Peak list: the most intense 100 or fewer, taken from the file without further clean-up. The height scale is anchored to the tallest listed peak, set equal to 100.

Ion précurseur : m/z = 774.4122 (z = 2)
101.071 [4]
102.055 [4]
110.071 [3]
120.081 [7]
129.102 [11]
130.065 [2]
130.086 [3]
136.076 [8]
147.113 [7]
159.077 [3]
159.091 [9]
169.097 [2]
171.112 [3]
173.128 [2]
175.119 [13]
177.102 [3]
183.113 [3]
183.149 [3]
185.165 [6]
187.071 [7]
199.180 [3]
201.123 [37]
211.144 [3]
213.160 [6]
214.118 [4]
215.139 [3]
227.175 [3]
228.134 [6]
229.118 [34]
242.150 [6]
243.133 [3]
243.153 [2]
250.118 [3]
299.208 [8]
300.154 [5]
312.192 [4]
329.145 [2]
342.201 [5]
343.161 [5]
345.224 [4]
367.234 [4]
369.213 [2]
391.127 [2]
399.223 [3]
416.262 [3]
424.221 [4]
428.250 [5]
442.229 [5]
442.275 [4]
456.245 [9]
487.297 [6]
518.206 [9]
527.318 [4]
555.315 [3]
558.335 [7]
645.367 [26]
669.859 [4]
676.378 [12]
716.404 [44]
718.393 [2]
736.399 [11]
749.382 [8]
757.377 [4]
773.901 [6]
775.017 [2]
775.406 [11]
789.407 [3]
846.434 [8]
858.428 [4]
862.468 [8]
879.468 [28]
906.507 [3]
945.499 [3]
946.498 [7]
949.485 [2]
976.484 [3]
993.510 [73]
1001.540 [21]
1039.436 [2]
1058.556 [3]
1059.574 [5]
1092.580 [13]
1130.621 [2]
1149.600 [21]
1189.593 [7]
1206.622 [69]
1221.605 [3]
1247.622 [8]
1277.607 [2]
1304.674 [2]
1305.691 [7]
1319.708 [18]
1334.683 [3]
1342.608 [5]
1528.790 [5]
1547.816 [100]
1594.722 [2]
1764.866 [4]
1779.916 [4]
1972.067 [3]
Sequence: DILGGVNYASAAAGIR - 99%
Modifications: none
Elemental formula: C67H110N20O22
Monoisotopic mass: 1546.8104 Da
Precursor error: -0.3 ppm
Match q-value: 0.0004
Precursor neutral mass: 1546.810 Da
Residues whose order the peaks leave open: D1-I2, G14-I15
What each peak is:
136.076: imm. Y
159.077: internal AS
171.112: internal LG
175.119: y1
199.180: internal IL-CO
201.123: a2
214.118: internal VN
227.175: internal IL
228.134: internal LGG
229.118: b2
242.150: internal AGI
243.153: internal AGI M+1
342.201: b3
345.224: y3
399.223: b4
416.262: y4
428.250: a5
456.245: b5
487.297: y5
527.318: a6
555.315: b6
558.335: y6
645.367: y7
716.404: y8
879.468: y9
976.484: y10-NH3
993.510: y10
1092.580: y11
1149.600: y12
1189.593: y13-NH3
1206.622: y13
1319.708: y14
1547.816: parent

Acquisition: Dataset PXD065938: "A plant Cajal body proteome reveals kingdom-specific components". Sample source (organism): Nicotiana benthamiana. Experimental condition: material: leaf nuclear fractions and isolated Cajal bodies; extract: fluorescence-activated sorted nuclei and particles, crosslink reversed; method: label-free, Orbitrap Exploris 480, top20 HCD; pooled peak list. Protease for the digest: trypsin. Where isotope peaks gave a fragment's charge, it was converted to its singly charged m/z.